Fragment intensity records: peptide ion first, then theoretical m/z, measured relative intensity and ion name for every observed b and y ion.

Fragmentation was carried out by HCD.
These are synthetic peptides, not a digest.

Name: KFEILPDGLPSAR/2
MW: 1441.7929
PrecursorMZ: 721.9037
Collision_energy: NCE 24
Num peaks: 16
175.1190 2 y(1)
276.1707 7 b(2)
405.2133 7 b(3)
430.2408 7 y(4)
518.2973 16 b(4)
600.3464 19 y(6)
631.3813 51 b(5)
657.8563 2 y(12)^2+
715.3734 3 y(7)
812.4261 100 y(8)
843.4611 8 b(7)
925.5101 26 y(9)
1013.5666 4 b(9)
1038.5942 11 y(10)
1167.6368 15 y(11)
1314.7052 12 y(12)

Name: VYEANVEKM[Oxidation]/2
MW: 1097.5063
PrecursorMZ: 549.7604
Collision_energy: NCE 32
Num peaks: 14
166.0532 28 y(1)
263.1390 74 b(2)
294.1482 71 y(2)
392.1816 22 b(3)
423.1908 47 y(3)
463.2187 5 b(4)
500.2262 5 y(8)^2+
522.2592 22 y(4)
577.2617 9 b(5)
636.3021 33 y(5)
676.3301 3 b(6)
707.3392 71 y(6)
836.3818 100 y(7)
999.4452 33 y(8)

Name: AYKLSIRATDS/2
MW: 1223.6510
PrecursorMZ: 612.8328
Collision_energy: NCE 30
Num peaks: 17
106.0499 3 y(1)
221.0768 2 y(2)
235.1077 11 b(2)
275.1350 2 y(5)^2+
363.2027 9 b(3)
476.2867 29 b(4)
495.7826 83 y(9)^2+
502.7980 5 b(9)^2+
549.2627 10 y(5)
560.3115 19 b(10)^2+
563.3188 5 b(5)
577.3142 17 y(10)^2+
662.3468 13 y(6)
749.3788 83 y(7)
832.5040 3 b(7)
862.4629 100 y(8)
990.5579 26 y(9)

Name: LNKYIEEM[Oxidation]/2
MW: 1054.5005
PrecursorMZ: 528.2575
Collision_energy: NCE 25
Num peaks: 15
166.0532 100 y(1)
228.1343 29 b(2)
295.0958 35 y(2)
356.2292 18 b(3)
424.1384 29 y(3)
445.7346 4 b(7)^2+
471.7155 2 y(7)^2+
519.2925 25 b(4)
537.2225 17 y(4)
632.3766 45 b(5)
700.2858 22 y(5)
761.4192 32 b(6)
828.3808 67 y(6)
890.4618 37 b(7)
942.4237 67 y(7)

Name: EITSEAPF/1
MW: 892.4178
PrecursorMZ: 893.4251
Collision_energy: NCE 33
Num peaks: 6
243.1339 15 b(2)
263.1390 100 y(2)
334.1761 22 y(3)
344.1816 15 b(3)
560.2562 10 b(5)
631.2933 12 b(6)

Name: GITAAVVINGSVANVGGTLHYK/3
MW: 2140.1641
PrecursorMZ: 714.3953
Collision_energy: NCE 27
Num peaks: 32
147.1128 3 y(1)
171.1128 36 b(2)
272.1605 32 b(3)
310.1761 12 y(2)
343.1976 33 b(4)
414.2347 30 b(5)
447.2350 9 y(3)
494.7642 3 y(9)^2+
513.3031 23 b(6)
530.2827 3 y(10)^2+
560.3191 5 y(4)
579.8170 4 y(11)^2+
612.3715 10 b(7)
623.3329 4 y(12)^2+
651.8437 9 y(13)^2+
708.8651 43 y(14)^2+
718.3882 7 y(6)
765.4072 75 y(15)^2+
775.4097 46 y(7)
814.9414 100 y(16)^2+
864.4756 73 y(17)^2+
874.4781 14 y(8)
899.9941 62 y(18)^2+
935.5127 36 y(19)^2+
986.0366 40 y(20)^2+
988.5211 24 y(9)
1059.5582 40 y(10)
1158.6266 15 y(11)
1245.6586 6 y(12)
1302.6801 18 y(13)
1416.7230 17 y(14)
1529.8070 7 y(15)